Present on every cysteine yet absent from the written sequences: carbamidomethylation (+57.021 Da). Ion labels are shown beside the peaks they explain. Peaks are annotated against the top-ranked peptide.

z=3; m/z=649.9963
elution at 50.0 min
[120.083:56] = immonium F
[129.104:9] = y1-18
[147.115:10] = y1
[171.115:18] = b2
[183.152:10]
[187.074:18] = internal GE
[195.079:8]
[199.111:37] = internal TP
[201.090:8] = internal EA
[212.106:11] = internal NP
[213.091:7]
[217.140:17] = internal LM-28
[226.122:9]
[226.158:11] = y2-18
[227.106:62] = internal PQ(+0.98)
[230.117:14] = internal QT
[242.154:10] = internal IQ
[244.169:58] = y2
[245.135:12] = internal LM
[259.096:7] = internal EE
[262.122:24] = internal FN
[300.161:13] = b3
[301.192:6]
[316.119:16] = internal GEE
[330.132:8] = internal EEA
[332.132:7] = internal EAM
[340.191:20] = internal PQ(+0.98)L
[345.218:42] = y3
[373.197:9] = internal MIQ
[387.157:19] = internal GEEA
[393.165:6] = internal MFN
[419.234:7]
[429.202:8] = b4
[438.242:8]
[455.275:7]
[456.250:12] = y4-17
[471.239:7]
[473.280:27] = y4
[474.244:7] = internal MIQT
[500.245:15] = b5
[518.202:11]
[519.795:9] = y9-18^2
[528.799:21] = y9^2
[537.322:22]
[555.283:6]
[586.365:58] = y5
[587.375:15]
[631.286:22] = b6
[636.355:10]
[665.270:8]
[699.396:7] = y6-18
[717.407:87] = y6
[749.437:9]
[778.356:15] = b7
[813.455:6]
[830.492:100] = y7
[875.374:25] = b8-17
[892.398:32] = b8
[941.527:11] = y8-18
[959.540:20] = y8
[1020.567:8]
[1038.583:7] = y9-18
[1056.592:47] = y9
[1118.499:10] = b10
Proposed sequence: IGEEAMFNPQ(+0.98)LMIQTPK, probability 99%
Mods: deamidation on Q10 | Formula: C86H138N20O27S2 | Calculated mass: 1946.9482 Da | Precursor mass error: +9.7 ppm | Intensity explained: 87% | From protein: Protein patched homolog 1 (PTCH1, Q13635) | Protein's organism: Homo sapiens | Stretches of unproven order: I1-G2

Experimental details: The sample material stems from Homo sapiens. Digestion protease: trypsin. How were the ions fragmented? By HCD.